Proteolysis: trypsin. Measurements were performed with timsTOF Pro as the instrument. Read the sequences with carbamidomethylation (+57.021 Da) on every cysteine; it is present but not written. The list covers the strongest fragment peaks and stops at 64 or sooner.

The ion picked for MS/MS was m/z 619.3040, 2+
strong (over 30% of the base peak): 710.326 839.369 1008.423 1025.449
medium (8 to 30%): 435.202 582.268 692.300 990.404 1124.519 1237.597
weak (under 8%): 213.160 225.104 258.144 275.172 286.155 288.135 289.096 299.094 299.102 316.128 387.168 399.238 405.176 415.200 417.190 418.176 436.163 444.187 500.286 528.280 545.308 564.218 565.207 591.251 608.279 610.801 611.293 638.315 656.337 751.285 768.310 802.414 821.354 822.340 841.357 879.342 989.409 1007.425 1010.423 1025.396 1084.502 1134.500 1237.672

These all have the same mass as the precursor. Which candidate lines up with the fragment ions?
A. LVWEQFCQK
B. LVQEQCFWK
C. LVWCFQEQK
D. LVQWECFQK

A: LVWEQFCQK. Matching b and y ions: 11 for A, 3 for B, 6 for C and 6 for D.

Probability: 0.99
Marked peaks: y2 (275.17), y3 (435.20), y4 (582.27), y5 (710.33), y6 (839.37), y7 (1025.45), y8 (1124.52), b2 (213.16), b3 (399.24), b4 (528.28), b5 (656.34), y2-NH3 (258.14), y3-H2O (417.19), y3-NH3 (418.18), y6-H2O (821.35), y6-NH3 (822.34), y7-NH3 (1008.42), a4 (500.29), prec (1237.60), internal VW (286.16), internal WE-CO (288.14), internal CQ (289.10), internal WE (316.13), internal EQF-H2O (387.17), internal EQF (405.18), internal QFC (436.16), internal WEQ (444.19), internal QFCQ (564.22), internal EQFC (565.21), internal WEQF (591.25)